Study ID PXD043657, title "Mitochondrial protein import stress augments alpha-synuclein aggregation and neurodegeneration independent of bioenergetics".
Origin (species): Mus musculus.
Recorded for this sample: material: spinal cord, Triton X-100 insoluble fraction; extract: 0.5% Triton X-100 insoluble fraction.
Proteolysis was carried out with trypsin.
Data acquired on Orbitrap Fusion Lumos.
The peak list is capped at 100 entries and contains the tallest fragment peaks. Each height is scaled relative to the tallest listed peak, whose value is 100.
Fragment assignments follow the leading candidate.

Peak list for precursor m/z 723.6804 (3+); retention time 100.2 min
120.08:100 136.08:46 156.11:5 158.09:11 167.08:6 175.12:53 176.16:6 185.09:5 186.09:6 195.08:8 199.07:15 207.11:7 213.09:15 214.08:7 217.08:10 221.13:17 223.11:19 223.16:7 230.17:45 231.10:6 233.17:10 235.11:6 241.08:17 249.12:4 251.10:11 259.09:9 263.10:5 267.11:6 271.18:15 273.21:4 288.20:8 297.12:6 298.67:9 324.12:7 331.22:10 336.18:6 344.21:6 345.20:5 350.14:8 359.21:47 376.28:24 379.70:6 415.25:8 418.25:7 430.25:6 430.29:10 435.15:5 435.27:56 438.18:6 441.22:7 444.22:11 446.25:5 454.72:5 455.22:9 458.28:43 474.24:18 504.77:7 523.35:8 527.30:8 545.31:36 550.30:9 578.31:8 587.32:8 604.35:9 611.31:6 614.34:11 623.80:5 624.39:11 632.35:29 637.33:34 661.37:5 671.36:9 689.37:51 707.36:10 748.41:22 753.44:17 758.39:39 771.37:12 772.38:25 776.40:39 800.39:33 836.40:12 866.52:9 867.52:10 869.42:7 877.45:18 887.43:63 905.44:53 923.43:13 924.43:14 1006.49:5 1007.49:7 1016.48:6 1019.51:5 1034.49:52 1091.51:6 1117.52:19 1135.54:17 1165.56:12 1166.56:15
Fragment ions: 120.08 immonium F, 136.08 immonium Y, 158.09 y1-NH3, 175.12 y1, 199.07 internal SE-H2O, 207.11 internal FS-CO, 213.09 internal ET-H2O, 217.08 internal SE, 221.13 internal TF-CO, 223.11 internal SY-CO, 230.17 whole tag, 231.10 internal ET, 235.11 internal FS, 241.08 internal EE-H2O, 249.12 internal TF, 251.10 internal SY, 259.09 internal EE, 263.10 internal DF, 271.18 y2-NH3, 288.20 y2, 331.22 a1, 350.14 internal SDF, 359.21 b1, 418.25 y3-NH3, 430.29 a2, 435.27 y3, 444.22 y7(2+), 458.28 b2, 527.30 b3-H2O, 545.31 b3, 550.30 y4, 604.35 a4, 614.34 b4-H2O, 623.80 y10-H2O(2+), 632.35 b4, 637.33 y5, 661.37 a5, 671.36 b5-H2O, 689.37 b5, 748.41 a6, 758.39 b6-H2O, 776.40 b6, 800.39 y6, 869.42 y7-H2O, 877.45 a7, 887.43 y7, 905.44 b7, 1006.49 a8, 1016.48 b8-H2O, 1034.49 b8, 1117.52 b9-H2O, 1135.54 b9
Suggested sequence: [TMT6plex]-EVSSGSEETFSYSDFLR, probability 99%
Modifications: a TMT 6/10/11-plex tag on the N-terminus
Explained intensity: 74%
Bonds covered: 16 of 16
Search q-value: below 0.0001
Precursor neutral mass: 2168.019 Da